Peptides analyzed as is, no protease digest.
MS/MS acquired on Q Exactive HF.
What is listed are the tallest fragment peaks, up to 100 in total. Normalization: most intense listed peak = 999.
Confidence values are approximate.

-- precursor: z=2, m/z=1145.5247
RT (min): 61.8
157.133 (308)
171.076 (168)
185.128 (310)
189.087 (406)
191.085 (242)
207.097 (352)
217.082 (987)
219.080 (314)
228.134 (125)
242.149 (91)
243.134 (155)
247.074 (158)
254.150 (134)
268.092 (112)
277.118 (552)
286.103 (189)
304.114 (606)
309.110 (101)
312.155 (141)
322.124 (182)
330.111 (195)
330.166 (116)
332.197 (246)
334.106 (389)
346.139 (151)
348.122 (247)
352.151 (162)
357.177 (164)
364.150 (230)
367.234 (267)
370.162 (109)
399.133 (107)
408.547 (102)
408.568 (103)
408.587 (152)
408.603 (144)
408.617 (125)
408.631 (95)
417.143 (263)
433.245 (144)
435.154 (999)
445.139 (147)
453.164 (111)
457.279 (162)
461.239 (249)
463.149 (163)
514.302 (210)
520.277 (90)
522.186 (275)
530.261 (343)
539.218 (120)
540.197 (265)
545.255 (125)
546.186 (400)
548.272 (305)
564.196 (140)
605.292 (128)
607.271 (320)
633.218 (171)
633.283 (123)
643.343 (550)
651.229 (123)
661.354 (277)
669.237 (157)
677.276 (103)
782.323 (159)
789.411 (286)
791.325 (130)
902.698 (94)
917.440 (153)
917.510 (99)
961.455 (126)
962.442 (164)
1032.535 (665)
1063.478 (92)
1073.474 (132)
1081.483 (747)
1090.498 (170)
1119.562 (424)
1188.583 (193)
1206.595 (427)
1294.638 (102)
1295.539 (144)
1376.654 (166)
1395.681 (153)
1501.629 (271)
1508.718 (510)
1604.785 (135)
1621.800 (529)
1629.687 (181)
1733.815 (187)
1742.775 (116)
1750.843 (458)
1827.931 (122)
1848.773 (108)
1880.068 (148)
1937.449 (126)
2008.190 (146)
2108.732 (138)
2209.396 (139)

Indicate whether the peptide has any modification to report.
Negative.

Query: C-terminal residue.
Serine, written S.

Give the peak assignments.
207.097: y2 +TS, 322.124: y3 +D, 453.164: y4 +M, 540.197: y5 +S, 669.237: y6 +E, 782.323: y7 +L, 1501.629: y14, 1629.687: y15 +Q, 1742.775: y16 +I, 185.128: b2 +AI, 332.197: b3 +F, 461.239: b4 +E, 548.272: b5 +S, 661.354: b6 +I, 789.411: b7 +Q, 917.510: b8 +K, 1032.535: b9 +D, 1119.562: b10 +S, 1206.595: b11 +S, 1508.718: b14 +STN, 1621.800: b15 +L, 1750.843: b16 +E, 189.087: y2-H2O, 304.114: y3-H2O, 435.154: y4-H2O, 522.186: y5-H2O, 651.229: y6-H2O, 530.261: b5-H2O, 643.343: b6-H2O, 1188.583: b11-H2O, 1376.654: b13-H2O, 1604.785: b15-NH3, 1733.815: b16-NH3, 157.133: a2, 433.245: a4, 520.277: a5, 191.085: internal-SM-CO, 217.082: internal-ES, 219.080: internal-SM, 228.134: internal-NL, 242.149: internal-IQ, 243.134: internal-LE, 247.074: internal-MD, 277.118: internal-FE, 312.155: internal-ESI-H2O, 330.111: internal-ESM-H2O, 330.166: internal-ESI, 334.106: internal-SMD, 346.139: internal-FES-H2O, 348.122: internal-ESM, 357.177: internal-NLE, 364.150: internal-FES, 457.279: internal-SIQK, 463.149: internal-ESMD

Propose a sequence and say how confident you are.
AIFESIQKDSSSTNLESMDTS
Confidence: 0.99

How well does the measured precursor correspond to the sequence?
m/z calculated: 1145.5232. Resulting error: +1.3 ppm.

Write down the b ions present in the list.
b2, b3, b4, b5, b6, b7, b8, b9, b10, b11, b14, b15 and b16.

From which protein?
Cullin-associated NEDD8-dissociated protein 1 (CAND1, Q86VP6, Homo sapiens), residues 1210 to 1230.

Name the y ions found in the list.
y2, y3, y4, y5, y6, y7, y14, y15 and y16.